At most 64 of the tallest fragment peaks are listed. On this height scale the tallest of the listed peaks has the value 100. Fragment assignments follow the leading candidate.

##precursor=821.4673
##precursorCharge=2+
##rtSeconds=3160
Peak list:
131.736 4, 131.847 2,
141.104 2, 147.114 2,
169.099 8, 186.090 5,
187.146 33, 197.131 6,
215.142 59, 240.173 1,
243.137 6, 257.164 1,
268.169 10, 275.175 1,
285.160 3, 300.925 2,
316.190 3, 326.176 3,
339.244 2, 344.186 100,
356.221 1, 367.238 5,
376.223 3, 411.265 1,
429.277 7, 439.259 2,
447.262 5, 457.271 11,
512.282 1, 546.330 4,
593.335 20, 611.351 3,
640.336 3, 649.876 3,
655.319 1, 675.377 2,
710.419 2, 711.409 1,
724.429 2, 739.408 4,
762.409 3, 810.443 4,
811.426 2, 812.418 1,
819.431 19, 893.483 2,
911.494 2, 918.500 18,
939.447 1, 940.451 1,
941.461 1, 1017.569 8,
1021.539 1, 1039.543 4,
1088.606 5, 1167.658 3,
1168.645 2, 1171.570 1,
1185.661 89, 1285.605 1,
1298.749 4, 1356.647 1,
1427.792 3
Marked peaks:
147.114,y1 +K
275.175,y2 +Q
376.223,y3 +T
447.262,y4 +A
546.330,y5 +V
675.377,y6 +E
762.409,y7 +S
819.431,y8 +G
918.500,y9 +V
1017.569,y10 +V
1088.606,y11 +A
1185.661,y12 +P
593.335,y12^2+
1298.749,y13 +I
649.876,y13^2+
1427.792,y14 +E
215.142,b2 +TL
344.186,b3 +E
457.271,b4 +I
724.429,b7 +PAV
257.164,y2-H2O
1167.658,y12-H2O
1168.645,y12-NH3
197.131,b2-H2O
326.176,b3-H2O
439.259,b4-H2O
187.146,a2
316.190,a3
429.277,a4
141.104,PA-CO internal
169.099,PA internal
243.137,LE internal
268.169,PAV internal
356.221,LEI internal
367.238,PAVV internal
Matches:
1) TLEIPAVVGSEVATQK: 0.99
Modified residues: none
Elemental formula: C72H124N18O25
Bonds covered: 14 of 15
Order not shown by the fragments: T1-L2

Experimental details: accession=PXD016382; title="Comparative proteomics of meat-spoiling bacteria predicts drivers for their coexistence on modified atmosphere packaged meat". Recorded for this sample: material: bacterial cells; medium: meat simulation medium; time: exponential growth phase. The proteins had been digested by trypsin. Run on Q Exactive HF-X, fragmented with HCD.